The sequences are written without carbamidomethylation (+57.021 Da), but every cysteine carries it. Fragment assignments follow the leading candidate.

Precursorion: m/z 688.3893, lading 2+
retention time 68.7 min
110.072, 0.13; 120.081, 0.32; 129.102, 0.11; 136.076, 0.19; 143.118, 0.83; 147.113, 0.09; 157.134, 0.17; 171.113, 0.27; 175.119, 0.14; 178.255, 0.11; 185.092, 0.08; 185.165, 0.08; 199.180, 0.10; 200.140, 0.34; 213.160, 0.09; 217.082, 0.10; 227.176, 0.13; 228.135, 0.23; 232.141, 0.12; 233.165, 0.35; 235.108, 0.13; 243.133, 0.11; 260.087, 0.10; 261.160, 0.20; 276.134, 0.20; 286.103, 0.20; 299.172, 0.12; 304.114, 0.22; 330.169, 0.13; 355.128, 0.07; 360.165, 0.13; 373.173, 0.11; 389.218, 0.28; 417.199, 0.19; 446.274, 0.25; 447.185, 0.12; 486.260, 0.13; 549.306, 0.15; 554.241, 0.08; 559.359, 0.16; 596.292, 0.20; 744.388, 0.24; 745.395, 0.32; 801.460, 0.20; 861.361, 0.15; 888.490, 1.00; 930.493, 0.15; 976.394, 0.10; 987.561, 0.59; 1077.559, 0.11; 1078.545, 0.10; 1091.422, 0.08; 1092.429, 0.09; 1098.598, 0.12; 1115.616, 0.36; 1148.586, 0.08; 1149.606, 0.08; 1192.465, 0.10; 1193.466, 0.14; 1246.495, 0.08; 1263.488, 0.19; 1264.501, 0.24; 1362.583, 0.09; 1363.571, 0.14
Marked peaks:
| m/z | ion |
|---|---|
| 120.08 | immonium F |
| 175.12 | y1 |
| 232.14 | y2 |
| 233.17 | a2 |
| 261.16 | b2 |
| 389.22 | b3 |
| 446.27 | y4 |
| 549.31 | y10-H2O^2 |
| 559.36 | y5 |
| 801.46 | y7 |
| 888.49 | y8 |
| 987.56 | y9 |
| 1098.60 | y10-NH3 |
| 1115.62 | y10 |
Top candidate: IFQVSNQITLGR (0.99)
Calculated mass: 1374.7619 Da; Mass error: +1.5 ppm; Explained intensity: 35%; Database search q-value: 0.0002; Measured neutral mass: 1374.764 Da; Residues the ladder does not order: I1-F2, N6-Q7, T9-L10

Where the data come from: In terms of species, the sample is from Moorella thermoacetica ATCC 39073. Recorded for this sample: strain: ATCC 39073. Protease: trypsin. Setup: Orbitrap Fusion Lumos, HCD.